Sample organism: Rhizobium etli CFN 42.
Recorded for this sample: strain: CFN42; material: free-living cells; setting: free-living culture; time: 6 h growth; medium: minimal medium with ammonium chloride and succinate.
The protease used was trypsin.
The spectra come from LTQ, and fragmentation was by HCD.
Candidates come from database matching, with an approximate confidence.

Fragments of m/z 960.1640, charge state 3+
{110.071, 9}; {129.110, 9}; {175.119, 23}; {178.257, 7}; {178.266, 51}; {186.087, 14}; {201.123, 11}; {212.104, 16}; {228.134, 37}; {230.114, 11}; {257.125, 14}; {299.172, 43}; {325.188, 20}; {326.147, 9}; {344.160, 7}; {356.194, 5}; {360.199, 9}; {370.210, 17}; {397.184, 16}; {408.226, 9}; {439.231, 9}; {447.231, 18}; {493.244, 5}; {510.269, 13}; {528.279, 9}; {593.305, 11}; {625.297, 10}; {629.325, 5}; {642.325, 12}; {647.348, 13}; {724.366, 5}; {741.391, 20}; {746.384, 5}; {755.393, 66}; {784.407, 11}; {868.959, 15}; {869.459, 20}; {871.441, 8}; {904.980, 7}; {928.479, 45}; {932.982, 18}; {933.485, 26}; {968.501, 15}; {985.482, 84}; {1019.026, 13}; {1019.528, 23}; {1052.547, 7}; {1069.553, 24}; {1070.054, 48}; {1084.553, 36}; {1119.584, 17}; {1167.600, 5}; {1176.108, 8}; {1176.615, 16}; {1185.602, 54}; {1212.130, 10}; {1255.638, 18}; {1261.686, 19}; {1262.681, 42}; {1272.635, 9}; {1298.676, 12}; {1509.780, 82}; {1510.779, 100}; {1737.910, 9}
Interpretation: INAASANVTTAGAGGLPNLTVGGSHTVSGQR
Reliability: 0.99
Modifications: none
Explained intensity: 78%
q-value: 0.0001
Organism: Rhizobium etli
Order taken from the database: I1-N2, S5-A6, G12-A13, G14-L16, P17-N18, T26-V27, G29-Q30
Identified fragments: y1 (175.12) | y3 (360.20) | y4 (447.23) | y6 (647.35) | y7 (784.41) | y8 (871.44) | y10 (985.48) | y10 2+ (493.24) | y11 (1084.55) | y12 (1185.60) | y12 2+ (593.31) | y13 (1298.68) | y15 (1509.78) | y15 2+ (755.39) | y18 2+ (868.96) | y20 2+ (932.98) | y21 2+ (968.50) | y22 2+ (1019.03) | y23 2+ (1069.55) | y25 2+ (1176.11) | b2 (228.13) | b3 (299.17) | b4 (370.21) | b6 (528.28) | b7 (642.33) | b8 (741.39) | y15-H2O 2+ (746.38) | b5-H2O (439.23) | b6-H2O (510.27) | b7-NH3 (625.30) | b8-NH3 (724.37) | int. NA (186.09) | int. VT (201.12) | int. PN (212.10) | int. AAS (230.11) | int. NAA (257.13) | int. LPN (325.19) | int. SHT (326.15) | H immonium (110.07) | y18 2+ 13C (869.46) | y20 2+ 13C (933.49) | y22 2+ 13C (1019.53) | y23 2+ 13C (1070.05) | y25 2+ 13C (1176.62) | y15 13C (1510.78)